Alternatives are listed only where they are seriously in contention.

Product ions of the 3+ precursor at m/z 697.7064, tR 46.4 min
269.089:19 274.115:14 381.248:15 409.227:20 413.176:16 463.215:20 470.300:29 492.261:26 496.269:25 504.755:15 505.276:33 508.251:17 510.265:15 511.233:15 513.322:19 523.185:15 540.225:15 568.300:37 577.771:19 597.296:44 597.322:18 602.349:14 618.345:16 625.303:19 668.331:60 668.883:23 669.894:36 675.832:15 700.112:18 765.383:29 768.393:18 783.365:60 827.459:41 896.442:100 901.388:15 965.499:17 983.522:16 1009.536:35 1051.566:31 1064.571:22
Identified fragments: 409.227 [y3] | 413.176 [internal SNPN] | 470.300 [b5] | 492.261 [y4-H2O] | 496.269 [y9-H2O^2+] | 505.276 [y9^2+] | 510.265 [y4] | 597.296 [y5] | 668.331 [y6] | 783.365 [y7] | 896.442 [y8] | 965.499 [b10-H2O] | 983.522 [b10] | 1009.536 [y9] | 1064.571 [b11-H2O]
Likeliest peptide: AVSLVSNPNTVIIDASTAYR 90%
Molecular formula: C91H151N25O31; Calculated monoisotopic mass: 2090.1008 Da; Share of listed intensity explained: 50%; Bond coverage: 9 of 19; Protein's organism: Caulobacter vibrioides; Observed mass: 2090.097 Da; Stretches of unproven order: A1-V5, S6-T10, A18-R20

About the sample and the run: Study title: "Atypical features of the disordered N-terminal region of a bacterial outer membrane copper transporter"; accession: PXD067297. The sample comes from Caulobacter vibrioides NA1000. Sample conditions: strain: NA1000; medium: PYE. Proteolytic enzyme: trypsin. Analysis was carried out on timsTOF Pro.